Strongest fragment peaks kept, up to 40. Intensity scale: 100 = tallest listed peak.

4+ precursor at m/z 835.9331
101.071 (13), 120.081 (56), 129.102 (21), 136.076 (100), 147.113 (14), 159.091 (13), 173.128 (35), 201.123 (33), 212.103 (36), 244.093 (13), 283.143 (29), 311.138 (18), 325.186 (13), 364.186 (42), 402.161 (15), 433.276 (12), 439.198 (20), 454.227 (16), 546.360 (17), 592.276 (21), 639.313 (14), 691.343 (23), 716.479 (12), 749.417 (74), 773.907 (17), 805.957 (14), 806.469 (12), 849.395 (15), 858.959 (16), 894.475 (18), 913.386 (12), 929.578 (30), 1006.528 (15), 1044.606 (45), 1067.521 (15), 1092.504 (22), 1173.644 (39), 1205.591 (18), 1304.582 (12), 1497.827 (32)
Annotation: 101.071 imm(Q), 120.081 imm(F), 129.102 y1-H2O+, 136.076 imm(Y), 147.113 y1+, 173.128 a2+, 201.123 b2+, 212.103 int. PN, 244.093 int. QD, 283.143 int. YF-CO, 311.138 int. YF, 325.186 int. LPN, 364.186 b3+, 402.161 int. SAQD, 433.276 y4+, 439.198 int. YFQ, 454.227 int. QDLP, 546.360 y5+, 592.276 int. PPSFY, 639.313 b5+, 691.343 int. PPSFYV, 749.417 y15++, 805.957 y16++, 929.578 y10+, 1006.528 y20++, 1044.606 y11+, 1067.521 b9+, 1173.644 y12+, 1497.827 y15+
Best hit: SIYFQPPSFYVSAQDLPNIEN(+0.98)GGVAVLTGKK
Conf.: 90%
Molecular formula: C154H234N36O47
Error: +0.2 ppm
Bond coverage: 13 of 30
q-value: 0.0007
Protein match: Apoptosis-inducing factor 1, mitochondrial (Aifm1, Q9Z0X1)
Location: 201-231
Species: Mus musculus
Observed mass: 3339.703 Da
Order not fixed by the main ion series: S1-I2, F4-Q5, P6-F9, Y10-V11, S12-D15, P17-I19, G22-V26, T28-K30

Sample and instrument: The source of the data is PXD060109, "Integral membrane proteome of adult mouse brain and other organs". Species sampled: Mus musculus. The sample: genotype: wild type; material: heart; extract: integral membrane fraction (carbonate-extracted); time: adult. Proteolytic enzyme: trypsin.